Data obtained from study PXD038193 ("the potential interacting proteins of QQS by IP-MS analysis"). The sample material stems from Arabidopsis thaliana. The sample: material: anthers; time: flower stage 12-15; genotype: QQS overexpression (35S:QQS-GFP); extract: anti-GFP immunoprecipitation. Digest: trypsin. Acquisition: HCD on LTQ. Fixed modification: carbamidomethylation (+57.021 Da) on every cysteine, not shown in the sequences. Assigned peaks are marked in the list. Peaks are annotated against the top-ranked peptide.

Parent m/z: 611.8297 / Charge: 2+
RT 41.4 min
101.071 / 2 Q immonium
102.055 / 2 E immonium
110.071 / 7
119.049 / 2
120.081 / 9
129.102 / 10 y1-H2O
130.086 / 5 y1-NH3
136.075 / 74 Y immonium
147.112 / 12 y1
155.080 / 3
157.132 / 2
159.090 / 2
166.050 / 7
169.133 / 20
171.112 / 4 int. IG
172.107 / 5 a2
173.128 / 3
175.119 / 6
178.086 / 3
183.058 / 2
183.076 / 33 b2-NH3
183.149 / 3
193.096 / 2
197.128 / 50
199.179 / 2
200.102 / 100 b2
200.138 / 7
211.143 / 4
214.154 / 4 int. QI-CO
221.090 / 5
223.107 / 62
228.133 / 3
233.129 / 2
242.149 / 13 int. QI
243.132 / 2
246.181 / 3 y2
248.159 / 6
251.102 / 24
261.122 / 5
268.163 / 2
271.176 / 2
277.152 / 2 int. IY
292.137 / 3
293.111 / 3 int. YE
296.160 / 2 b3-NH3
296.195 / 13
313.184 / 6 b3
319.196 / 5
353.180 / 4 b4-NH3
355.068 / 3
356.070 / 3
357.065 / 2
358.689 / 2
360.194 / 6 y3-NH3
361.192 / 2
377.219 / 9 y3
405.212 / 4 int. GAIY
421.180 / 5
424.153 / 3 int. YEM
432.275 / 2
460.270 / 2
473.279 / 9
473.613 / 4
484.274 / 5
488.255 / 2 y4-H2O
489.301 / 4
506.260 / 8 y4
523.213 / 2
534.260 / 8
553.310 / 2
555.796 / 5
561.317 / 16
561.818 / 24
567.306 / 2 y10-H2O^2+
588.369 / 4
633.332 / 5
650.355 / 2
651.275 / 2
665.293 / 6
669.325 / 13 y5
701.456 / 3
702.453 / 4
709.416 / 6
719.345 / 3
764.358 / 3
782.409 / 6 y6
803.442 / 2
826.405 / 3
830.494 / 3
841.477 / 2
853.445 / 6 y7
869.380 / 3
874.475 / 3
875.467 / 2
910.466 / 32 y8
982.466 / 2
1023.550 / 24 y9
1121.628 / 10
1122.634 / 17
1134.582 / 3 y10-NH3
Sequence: AQIGAIYEMVK
P(correct): 99%
Modifications: none; Elemental formula: C55H91N13O16S; Theoretical neutral mass: 1221.6427 Da; Error: +1.7 ppm; Share of listed intensity explained: 47%; Bonds covered: 9 of 10; Order not shown by the fragments: A1-Q2